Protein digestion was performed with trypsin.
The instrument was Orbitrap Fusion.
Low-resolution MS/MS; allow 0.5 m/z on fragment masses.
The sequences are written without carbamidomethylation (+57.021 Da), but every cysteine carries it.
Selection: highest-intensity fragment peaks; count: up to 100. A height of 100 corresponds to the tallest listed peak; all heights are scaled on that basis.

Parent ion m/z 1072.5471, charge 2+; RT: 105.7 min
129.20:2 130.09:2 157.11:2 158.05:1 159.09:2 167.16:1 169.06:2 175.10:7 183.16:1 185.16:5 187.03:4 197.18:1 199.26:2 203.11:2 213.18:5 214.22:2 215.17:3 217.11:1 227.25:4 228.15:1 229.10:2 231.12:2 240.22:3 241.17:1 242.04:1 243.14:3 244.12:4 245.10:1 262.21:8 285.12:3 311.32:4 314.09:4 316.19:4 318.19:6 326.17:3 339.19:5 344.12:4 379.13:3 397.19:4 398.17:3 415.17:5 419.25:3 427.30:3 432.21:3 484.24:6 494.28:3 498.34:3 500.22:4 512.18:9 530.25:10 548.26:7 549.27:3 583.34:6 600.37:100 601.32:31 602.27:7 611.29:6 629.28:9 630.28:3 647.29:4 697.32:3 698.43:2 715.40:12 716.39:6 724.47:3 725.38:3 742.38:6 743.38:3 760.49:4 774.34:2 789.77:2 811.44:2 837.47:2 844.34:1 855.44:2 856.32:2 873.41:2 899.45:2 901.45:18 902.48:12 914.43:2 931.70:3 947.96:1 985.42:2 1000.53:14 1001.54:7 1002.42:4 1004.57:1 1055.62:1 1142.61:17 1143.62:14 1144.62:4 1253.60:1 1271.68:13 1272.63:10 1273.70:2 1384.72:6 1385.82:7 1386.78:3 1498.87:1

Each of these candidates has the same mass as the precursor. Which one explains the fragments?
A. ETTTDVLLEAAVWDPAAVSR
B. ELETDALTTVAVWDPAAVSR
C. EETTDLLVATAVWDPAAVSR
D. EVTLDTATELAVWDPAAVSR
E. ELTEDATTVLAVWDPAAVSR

ETTTDVLLEAAVWDPAAVSR, labeled A. The counts of b and y ions that match are 18 for A, 12 for B, 8 for C, 10 for D and 13 for E.

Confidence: secure
Peaks accounted for: 175.10: y1, 262.21: y2, 432.21: y4, 600.37: y6, 715.40: y7, 901.45: y8, 1000.53: y9, 1142.61: y11, 1271.68: y12, 1384.72: y13, 231.12: b2, 548.26: b5, 647.29: b6, 760.49: b7, 1144.62: b11, 244.12: y2-H2O, 344.12: y3-NH3, 583.34: y6-NH3, 697.32: y7-H2O, 213.18: b2-H2O, 314.09: b3-H2O, 530.25: b5-H2O, 629.28: b6-H2O, 742.38: b7-H2O, 855.44: b8-H2O, 203.11: a2, 159.09: imm. W, 549.27: b5+i, 601.32: y6+i, 716.39: y7+i, 902.48: y8+i, 1001.54: y9+i, 1143.62: y11+i, 1272.63: y12+i